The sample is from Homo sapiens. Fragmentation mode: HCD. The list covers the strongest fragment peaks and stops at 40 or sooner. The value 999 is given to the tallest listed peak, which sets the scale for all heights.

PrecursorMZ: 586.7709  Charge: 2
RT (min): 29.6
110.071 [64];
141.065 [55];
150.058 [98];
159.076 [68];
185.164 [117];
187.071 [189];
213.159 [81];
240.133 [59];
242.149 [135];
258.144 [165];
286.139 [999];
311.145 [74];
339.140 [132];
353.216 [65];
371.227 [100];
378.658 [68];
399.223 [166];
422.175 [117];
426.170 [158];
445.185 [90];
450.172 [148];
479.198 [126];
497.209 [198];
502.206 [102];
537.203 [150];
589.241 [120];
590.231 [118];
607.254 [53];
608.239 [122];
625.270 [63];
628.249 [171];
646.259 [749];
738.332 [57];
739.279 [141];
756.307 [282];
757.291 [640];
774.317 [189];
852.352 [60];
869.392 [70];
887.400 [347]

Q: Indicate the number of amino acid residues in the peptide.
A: Residues: 12.

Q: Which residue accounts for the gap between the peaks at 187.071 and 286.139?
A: The step is 99.068; valine (V) has residue mass 99.068 and matches it.

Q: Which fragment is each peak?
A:
- y1, 150.06
- y4, 445.19
- y5, 502.21
- y6, 589.24
- y7, 646.26
- y8, 774.32
- y9, 887.40
- b2, 187.07
- b3, 286.14
- b4, 399.22
- y7-H2O, 628.25
- y8-H2O, 756.31
- y8-NH3, 757.29
- y8-H2O++, 378.66
- y9-H2O, 869.39
- a2, 159.08
- a3, 258.14
- a4, 371.23
- int VL-CO, 185.16
- int VL, 213.16
- int LQ, 242.15
- int GSGH, 339.14
- Imm-H, 110.07

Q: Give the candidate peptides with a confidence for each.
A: {"ADVLQGSGHSAM": "99%"}

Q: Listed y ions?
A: y1, y4, y5, y6, y7, y8 and y9.

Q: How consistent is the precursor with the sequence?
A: The theoretical m/z is 586.7719, which gives an error of -1.6 ppm.

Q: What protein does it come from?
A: Ankyrin repeat domain-containing protein 16 (ANKRD16, Q6P6B7), residues 349 to 360.